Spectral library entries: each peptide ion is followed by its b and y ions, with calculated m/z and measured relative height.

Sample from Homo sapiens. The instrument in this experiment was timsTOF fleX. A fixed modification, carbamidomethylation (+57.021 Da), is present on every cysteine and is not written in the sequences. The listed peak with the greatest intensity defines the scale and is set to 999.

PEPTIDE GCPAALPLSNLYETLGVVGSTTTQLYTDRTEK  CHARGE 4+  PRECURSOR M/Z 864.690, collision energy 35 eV
1487.72,149 <b14>
1181.59,310 <y21++>
1100.06,520 <y20++>
1094.57,250 <b11>
1035.54,304 <y19++>
1025.53,149 <y8>
985.02,385 <y18++>
981.48,283 <b10>
928.47,999 <y17++>
899.96,452 <y16++>
867.44,175 <b9>
850.43,439 <y15++>
800.89,648 <y14++>
780.41,135 <b8>
772.38,270 <y13++>
749.38,290 <y6>
678.34,189 <y11++>
667.32,297 <b7>
570.27,878 <b6>
457.19,371 <b5>
386.15,196 <b4>
315.11,493 <b3>

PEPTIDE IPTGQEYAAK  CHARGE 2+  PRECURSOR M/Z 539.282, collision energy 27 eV
964.47,999 <y9>
931.45,363 <b9>
867.42,568 <y8>
860.41,379 <b8>
789.38,189 <b7>
766.37,681 <y7>
709.35,356 <y6>
626.31,636 <b6>
581.29,91 <y5>
497.27,151 <b5>
452.25,363 <y4>
312.19,613 <b3>

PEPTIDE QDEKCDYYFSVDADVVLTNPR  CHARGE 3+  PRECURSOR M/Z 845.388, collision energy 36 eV
1435.58,317 <b11>
1285.67,208 <y12>
1249.48,89 <b9>
1132.00,594 <b19++>
1102.41,297 <b8>
1099.57,504 <y10>
1024.45,999 <b17++>
984.55,307 <y9>
967.91,633 <b16++>
939.35,396 <b7>
918.38,742 <b15++>
913.51,386 <y8>
868.84,633 <b14++>
811.33,574 <b13++>
798.48,396 <y7>
718.30,722 <b11++>
716.88,406 <y13++>
699.41,890 <y6>
625.25,574 <b9++>
600.35,663 <y5>
487.26,673 <y4>
386.21,396 <y3>
373.14,425 <b3>

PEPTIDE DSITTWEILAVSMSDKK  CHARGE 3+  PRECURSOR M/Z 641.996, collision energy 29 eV
865.44,595 <y8>
861.46,678 <y15++>
804.92,701 <y14++>
794.41,678 <y7>
754.39,999 <y13++>
695.34,333 <y6>
417.20,714 <b4>

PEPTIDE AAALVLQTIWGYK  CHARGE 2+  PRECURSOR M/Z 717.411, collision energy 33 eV
1291.74,299 <y11>
1220.70,231 <y10>
1124.65,251 <b11>
1107.62,306 <y9>
1067.62,82 <b10>
1008.55,591 <y8>
895.47,428 <y7>
881.55,224 <b9>
768.46,455 <b8>
767.41,449 <y6>
667.41,272 <b7>
666.36,591 <y5>
553.28,734 <y4>
539.36,999 <b6>
426.27,88 <b5>
367.20,435 <y3>
327.20,462 <b4>

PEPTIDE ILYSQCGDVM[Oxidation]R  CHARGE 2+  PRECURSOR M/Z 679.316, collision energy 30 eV
1244.54,364 <y10>
1131.46,747 <y9>
968.39,999 <y8>
881.36,411 <y7>
822.38,205 <b7>
765.36,112 <b6>
753.30,747 <y6>
605.33,103 <b5>
593.27,392 <y5>
536.25,476 <y4>
477.27,84 <b4>
390.24,878 <b3>

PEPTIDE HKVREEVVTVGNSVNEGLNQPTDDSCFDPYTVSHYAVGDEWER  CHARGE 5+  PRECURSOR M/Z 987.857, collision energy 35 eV
1373.57,719 <y23++>
1325.05,719 <y22++>
1274.52,426 <y21++>
1217.01,755 <y20++>
1095.57,609 <b20++>
1035.96,877 <y17++>
917.97,597 <b17++>
904.92,840 <y15++>
889.46,487 <b16++>
824.94,134 <b15++>
767.92,938 <b14++>
724.33,926 <y12++>
718.39,853 <b13++>
674.87,804 <b12++>
619.28,804 <y4>
589.34,999 <b10++>

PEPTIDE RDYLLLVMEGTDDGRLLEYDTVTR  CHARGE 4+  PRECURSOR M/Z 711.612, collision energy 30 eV
1184.58,360 <b20++>
1133.60,250 <b9>
1092.04,440 <y19++>
1045.53,450 <b18++>
1035.49,619 <y18++>
1004.56,579 <b8>
985.96,739 <y17++>
920.44,699 <y16++>
883.42,210 <y7>
873.52,999 <b7>
855.92,889 <y15++>
827.41,879 <y14++>
776.88,240 <y13++>
774.45,539 <b6>
754.37,490 <y6>
719.37,619 <y12++>
661.86,210 <y11++>
661.37,989 <b5>
591.31,480 <y5>
567.30,629 <b9++>
555.30,529 <y9++>
548.28,380 <b4>
502.78,719 <b8++>
437.26,779 <b7++>
387.73,529 <b6++>

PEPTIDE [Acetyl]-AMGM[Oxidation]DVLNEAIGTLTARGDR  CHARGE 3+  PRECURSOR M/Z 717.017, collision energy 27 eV
1260.56,35 <b12>
1203.54,212 <b11>
1090.45,463 <b10>
1059.59,228 <y10>
946.51,158 <y9>
901.94,139 <b17++>
889.48,81 <y8>
675.35,154 <y6>
530.30,960 <y10++>
473.76,999 <y9++>

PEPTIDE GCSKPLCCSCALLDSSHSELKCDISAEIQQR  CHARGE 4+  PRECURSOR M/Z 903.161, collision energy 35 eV
1210.45,108 <b10>
1200.59,879 <y21++>
1108.53,722 <y19++>
1051.99,602 <y18++>
944.52,108 <y8>
907.45,867 <y15++>
898.88,156 <b16++>
831.43,132 <y7>
754.33,698 <b13++>
744.40,662 <y6>
697.79,867 <b12++>
673.36,602 <y5>
641.25,999 <b11++>
433.19,217 <b4>

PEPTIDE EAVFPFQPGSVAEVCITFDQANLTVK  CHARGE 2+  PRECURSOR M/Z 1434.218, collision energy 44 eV
1458.73,236 <b14>
1409.71,651 <y12>
1159.58,438 <b11>
1136.59,270 <y10>
1035.55,404 <y9>
916.46,101 <b8>
888.48,168 <y8>
819.40,999 <b7>
773.45,337 <y7>
645.39,685 <y6>
574.36,550 <y5>
447.22,584 <b4>

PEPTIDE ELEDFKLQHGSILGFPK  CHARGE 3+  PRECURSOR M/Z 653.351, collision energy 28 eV
1083.59,239 <y10>
1003.51,248 <b8>
915.00,521 <y16++>
875.45,461 <b7>
858.46,700 <y15++>
818.48,367 <y8>
761.46,188 <y7>
736.42,777 <y13++>
662.89,555 <y12++>
642.81,700 <b11++>
598.84,290 <y11++>
561.34,359 <y5>
542.30,777 <y10++>
487.20,521 <b4>
478.27,999 <y9++>
448.26,658 <y4>